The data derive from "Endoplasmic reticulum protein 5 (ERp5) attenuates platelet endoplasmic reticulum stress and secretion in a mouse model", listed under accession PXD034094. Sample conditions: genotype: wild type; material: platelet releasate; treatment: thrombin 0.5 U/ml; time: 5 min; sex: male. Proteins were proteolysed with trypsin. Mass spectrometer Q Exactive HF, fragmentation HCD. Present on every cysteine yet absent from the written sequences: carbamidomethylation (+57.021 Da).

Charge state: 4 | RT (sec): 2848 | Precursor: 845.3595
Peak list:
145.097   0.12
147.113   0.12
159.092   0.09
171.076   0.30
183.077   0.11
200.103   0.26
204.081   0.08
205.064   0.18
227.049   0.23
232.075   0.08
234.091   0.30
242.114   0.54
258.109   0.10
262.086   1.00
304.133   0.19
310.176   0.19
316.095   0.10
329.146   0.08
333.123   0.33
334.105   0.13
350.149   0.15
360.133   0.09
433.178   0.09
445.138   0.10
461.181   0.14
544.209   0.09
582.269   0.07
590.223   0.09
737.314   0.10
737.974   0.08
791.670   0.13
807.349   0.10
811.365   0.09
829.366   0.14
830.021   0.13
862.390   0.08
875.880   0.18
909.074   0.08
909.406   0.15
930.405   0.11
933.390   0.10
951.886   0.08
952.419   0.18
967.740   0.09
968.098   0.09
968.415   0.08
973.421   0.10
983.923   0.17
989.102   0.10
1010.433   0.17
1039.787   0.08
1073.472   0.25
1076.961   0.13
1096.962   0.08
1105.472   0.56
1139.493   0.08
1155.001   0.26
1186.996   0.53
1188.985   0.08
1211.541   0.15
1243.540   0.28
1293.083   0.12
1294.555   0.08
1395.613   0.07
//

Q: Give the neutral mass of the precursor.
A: A neutral mass of 3377.409 Da follows from (m/z − 1.00728) × 4.

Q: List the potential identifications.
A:
* TCAQEGM(ox)VLYGWTDHSACRPACPAGM(ox)EYK (99%)

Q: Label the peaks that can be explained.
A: y1 +K (147.113); y2 +Y (310.176); y7 (811.365); y10 +PAC (1139.493); y14++ (807.349); y15++ +H (875.880); y16++ +D (933.390); y17++ +T (983.923); y18++ +W (1076.961); y19++ +G (1105.472); y19+++ (737.314); y20++ +Y (1186.996); y20+++ (791.670); y21++ +L (1243.540); y21+++ (829.366); y22++ +V (1293.083); y22+++ (862.390); y24+++ +GM(ox) (930.405); y25+++ +E (973.421); y27+++ +AQ (1039.787); b2 +TC (262.086); b3 +A (333.123); b4 +Q (461.181); b5 +E (590.223); y19-CH4SO++ (1073.472); y19-NH3++ (1096.962); y20-CH4SO++ (1155.001); y21-CH4SO++ (1211.541); a2 (234.091); int. AQ (200.103); int. CA-CO (204.081); int. GM(ox) (205.064); int. CA (232.075); int. QE (258.109); int. GM(ox)V (304.133); int. EGM(ox)-H2O (316.095); int. AQE (329.146); int. EGM(ox) (334.105); int. CAQ (360.133); int. EGM(ox)V (433.178); imm(W) (159.092)